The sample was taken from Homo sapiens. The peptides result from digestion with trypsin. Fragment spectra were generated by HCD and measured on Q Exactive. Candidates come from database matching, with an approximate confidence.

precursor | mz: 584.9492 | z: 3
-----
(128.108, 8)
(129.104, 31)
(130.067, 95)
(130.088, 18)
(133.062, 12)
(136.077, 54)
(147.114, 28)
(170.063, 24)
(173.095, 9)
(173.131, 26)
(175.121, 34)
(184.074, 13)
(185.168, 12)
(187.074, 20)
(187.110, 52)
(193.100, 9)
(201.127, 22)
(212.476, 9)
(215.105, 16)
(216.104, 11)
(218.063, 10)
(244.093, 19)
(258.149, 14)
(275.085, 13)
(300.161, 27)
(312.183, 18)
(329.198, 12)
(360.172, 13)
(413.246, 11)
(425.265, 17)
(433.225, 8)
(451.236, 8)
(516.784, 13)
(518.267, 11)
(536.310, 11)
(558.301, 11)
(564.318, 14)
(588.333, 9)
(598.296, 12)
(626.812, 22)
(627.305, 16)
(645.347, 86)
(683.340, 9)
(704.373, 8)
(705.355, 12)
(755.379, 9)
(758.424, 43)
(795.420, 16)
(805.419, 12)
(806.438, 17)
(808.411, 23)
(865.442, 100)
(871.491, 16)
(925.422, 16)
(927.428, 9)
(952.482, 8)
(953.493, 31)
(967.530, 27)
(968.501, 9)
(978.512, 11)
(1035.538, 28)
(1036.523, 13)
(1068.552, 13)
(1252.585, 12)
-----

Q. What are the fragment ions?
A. 136.077 is immonium Y, 175.121 is y_1, 244.093 is b_3, 312.183 is y_2, 425.265 is y_3, 433.225 is y_7++, 518.267 is y_9++, 588.333 is y_4, 598.296 is y_10++, 645.347 is y_5, 683.340 is y_12++, 755.379 is y_14++, 808.411 is y_6, 865.442 is y_7, 978.512 is y_8, 1035.538 is y_9, 1252.585 is y_11

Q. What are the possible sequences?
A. GGEGSLGC[Carbamidomethyl]GIGYGYLHR
Match confidence: very strong, 99%
Competing matches: -

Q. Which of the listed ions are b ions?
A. b3.